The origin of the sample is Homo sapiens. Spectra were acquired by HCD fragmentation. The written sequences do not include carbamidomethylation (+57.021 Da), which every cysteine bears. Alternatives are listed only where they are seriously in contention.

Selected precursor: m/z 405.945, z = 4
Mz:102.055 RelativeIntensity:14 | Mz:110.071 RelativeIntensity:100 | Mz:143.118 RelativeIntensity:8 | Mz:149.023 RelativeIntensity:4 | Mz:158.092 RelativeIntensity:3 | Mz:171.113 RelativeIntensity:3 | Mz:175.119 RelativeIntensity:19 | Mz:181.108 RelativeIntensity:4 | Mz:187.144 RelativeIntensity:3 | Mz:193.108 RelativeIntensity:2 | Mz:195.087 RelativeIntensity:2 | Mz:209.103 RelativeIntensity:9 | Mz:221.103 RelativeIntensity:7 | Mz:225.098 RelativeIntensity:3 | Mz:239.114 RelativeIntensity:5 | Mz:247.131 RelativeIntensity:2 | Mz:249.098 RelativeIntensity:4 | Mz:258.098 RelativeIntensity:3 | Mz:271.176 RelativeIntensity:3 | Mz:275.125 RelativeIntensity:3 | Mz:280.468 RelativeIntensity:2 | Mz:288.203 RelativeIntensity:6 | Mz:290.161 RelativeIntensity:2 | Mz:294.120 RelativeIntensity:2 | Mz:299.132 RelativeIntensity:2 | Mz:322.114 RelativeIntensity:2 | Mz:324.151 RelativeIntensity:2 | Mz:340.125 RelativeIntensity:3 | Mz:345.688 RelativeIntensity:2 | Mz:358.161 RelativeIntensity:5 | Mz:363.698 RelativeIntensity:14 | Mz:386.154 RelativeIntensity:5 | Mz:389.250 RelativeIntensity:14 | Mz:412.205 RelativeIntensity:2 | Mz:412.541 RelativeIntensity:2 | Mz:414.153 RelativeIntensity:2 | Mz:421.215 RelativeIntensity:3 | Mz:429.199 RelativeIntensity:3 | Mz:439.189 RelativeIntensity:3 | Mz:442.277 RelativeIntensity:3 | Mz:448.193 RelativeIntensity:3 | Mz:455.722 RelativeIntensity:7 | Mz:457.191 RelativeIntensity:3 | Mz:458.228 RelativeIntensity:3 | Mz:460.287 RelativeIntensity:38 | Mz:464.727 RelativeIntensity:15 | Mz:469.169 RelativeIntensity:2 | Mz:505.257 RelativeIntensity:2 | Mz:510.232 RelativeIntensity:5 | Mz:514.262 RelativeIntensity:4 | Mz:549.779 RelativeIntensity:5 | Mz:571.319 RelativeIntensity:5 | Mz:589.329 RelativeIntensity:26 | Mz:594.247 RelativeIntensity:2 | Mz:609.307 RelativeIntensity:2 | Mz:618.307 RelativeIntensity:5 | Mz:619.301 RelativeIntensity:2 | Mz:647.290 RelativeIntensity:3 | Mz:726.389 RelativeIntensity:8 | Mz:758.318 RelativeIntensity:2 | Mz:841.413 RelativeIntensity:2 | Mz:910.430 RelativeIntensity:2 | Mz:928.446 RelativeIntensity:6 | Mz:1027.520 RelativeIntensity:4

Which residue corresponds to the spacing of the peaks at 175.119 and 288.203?
The interval measures 113.084 and matches leucine or isoleucine (L/I), residue mass 113.084.

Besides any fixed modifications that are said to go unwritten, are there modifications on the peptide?
Yes. Modification entry: oxidation on M1.

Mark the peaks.
  175.12 y1
  288.20 y2
  389.25 y3
  460.29 y4
  589.33 y5
  726.39 y6
  363.70 y6^2
  841.41 y7
  421.22 y7^2
  928.45 y8
  464.73 y8^2
  1027.52 y9
  514.26 y9^2
  549.78 y10^2
  618.31 y11^2
  412.54 y11^3
  458.23 y12^3
  594.25 b5
  448.19 b8^2
  299.13 b8^3
  158.09 y1-NH3
  271.18 y2-NH3
  442.28 y4-H2O
  571.32 y5-H2O
  412.21 y7-H2O^2
  910.43 y8-H2O
  455.72 y8-H2O^2
  505.26 y9-H2O^2
  609.31 y11-H2O^2
  439.19 b8-H2O^2
  143.12 int. AV-CO
  171.11 int. AV
  181.11 int. HA-CO
  209.10 int. HA
  221.10 int. TH-H2O
  239.11 int. TH
  247.13 int. HH-CO
  275.13 int. HH
  322.11 int. SDH-H2O
  340.13 int. SDH
  469.17 int. SDHE
  102.06 immonium E
  110.07 immonium H

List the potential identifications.
- M(ox)THHAVSDHEATLR - 99%

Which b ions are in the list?
b5 and b8.

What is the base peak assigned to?
The ion immonium H accounts for m/z 110.071: the immonium ion of histidine.

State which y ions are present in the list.
y1, y2, y3, y4, y5, y6, y7, y8, y9, y10, y11 and y12.

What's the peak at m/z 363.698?
That peak, m/z 363.698, is y6^2: the last 6 residues (HEATLR), charge 2+.